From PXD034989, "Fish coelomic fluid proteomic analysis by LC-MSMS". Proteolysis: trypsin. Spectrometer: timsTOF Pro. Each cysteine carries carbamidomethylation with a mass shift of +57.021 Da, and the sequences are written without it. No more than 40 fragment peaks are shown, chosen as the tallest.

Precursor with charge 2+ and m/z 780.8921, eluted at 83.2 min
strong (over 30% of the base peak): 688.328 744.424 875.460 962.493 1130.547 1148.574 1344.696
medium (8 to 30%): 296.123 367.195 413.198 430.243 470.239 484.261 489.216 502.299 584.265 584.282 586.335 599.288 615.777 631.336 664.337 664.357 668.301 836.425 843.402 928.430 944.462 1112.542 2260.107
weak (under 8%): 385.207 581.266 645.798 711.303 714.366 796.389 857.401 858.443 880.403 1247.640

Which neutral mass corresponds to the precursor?
First m/z − 1.00728, then × 2: 1559.770 Da.

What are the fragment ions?
502.299 -> y4, 631.336 -> y5, 744.424 -> y6, 875.460 -> y7, 962.493 -> y8, 1148.574 -> y9, 1247.640 -> y10, 1344.696 -> y11, 413.198 -> b4, 599.288 -> b5, 858.443 -> y7-NH3, 1130.547 -> y9-H2O, 664.337 -> y11-NH3²⁺, 296.123 -> b3-H2O, 581.266 -> b5-H2O, 668.301 -> b6-H2O, 385.207 -> a4, 470.239 -> int. SPVW, 714.366 -> int. PVWSMI

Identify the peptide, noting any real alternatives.
ESPVWSMIENLQK
Confidence in the match: 99%

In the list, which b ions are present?
b4 and b5.

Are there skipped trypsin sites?
There are none.